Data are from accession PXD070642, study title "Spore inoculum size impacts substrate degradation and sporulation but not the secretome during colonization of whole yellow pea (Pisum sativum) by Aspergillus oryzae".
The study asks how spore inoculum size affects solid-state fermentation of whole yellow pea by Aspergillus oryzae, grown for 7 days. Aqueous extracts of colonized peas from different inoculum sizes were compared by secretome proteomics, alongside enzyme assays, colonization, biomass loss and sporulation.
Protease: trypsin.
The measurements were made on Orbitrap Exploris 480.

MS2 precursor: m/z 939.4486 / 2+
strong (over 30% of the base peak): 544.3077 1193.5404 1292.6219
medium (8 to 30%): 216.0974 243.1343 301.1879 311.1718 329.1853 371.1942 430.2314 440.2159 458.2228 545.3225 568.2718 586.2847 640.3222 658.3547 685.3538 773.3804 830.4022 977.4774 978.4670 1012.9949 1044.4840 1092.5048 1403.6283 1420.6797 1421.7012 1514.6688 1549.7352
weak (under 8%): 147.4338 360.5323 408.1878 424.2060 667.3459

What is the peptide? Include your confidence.
AGSLEQVTDFGDNPSNVK (99%)

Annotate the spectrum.
b3 = 216.0974 | int LE = 243.1343 | a4 = 301.1879 | b4-18 = 311.1718 | b4 = 329.1853 | int LEQ = 371.1942 | y4-17 = 430.2314 | b5-18 = 440.2159 | b5 = 458.2228 | y5 = 544.3077 | b6-18 = 568.2718 | b6 = 586.2847 | y6 = 658.3547 | b7-18 = 667.3459 | b7 = 685.3538 | y7 = 773.3804 | y8 = 830.4022 | y9 = 977.4774 | y10 = 1092.5048 | y11 = 1193.5404 | y12 = 1292.6219 | y13-17 = 1403.6283 | y13 = 1420.6797 | y14 = 1549.7352